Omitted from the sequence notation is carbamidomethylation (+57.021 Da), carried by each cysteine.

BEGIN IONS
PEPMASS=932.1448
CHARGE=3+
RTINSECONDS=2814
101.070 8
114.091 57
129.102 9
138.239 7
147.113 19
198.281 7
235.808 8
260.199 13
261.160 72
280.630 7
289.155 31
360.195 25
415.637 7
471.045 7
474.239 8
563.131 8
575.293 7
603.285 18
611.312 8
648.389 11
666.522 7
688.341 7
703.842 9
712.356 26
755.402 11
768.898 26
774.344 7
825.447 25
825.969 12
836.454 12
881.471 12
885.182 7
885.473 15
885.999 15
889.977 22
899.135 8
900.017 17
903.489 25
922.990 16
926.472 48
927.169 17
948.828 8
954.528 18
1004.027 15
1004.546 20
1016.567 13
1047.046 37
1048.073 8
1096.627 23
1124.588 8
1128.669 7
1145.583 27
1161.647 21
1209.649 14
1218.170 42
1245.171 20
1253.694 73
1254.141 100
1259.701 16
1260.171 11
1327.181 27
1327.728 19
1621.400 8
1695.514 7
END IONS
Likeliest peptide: (ac)-VFANEVNAHRDQIIELDQTGNQLK
Estimated probability: 90%
Formula: C120H192N36O41; Precursor error: +2.9 ppm; Explained intensity: 38%; Backbone bonds with an ion: 11 of 23; Protein match: Microtubule-actin cross-linking factor 1, isoforms 6/7 (MACF1, O94854); Species: Homo sapiens
Marked peaks:
261.16	a2+
114.09	a1+
926.47	precursor-NH3+++
1047.05	y18++
289.16	b2+
1327.18	y23++
1145.58	y10+
712.36	b12++
768.90	b13++
360.20	b3+
147.11	y1+
603.29	b5+
260.20	y2+
703.84	b12-NH3++
129.10	y1-H2O+
101.07	Imm-Q
474.24	b4+

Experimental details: Sample: Homo sapiens. For digestion, trypsin was used. Fragmentation | HCD.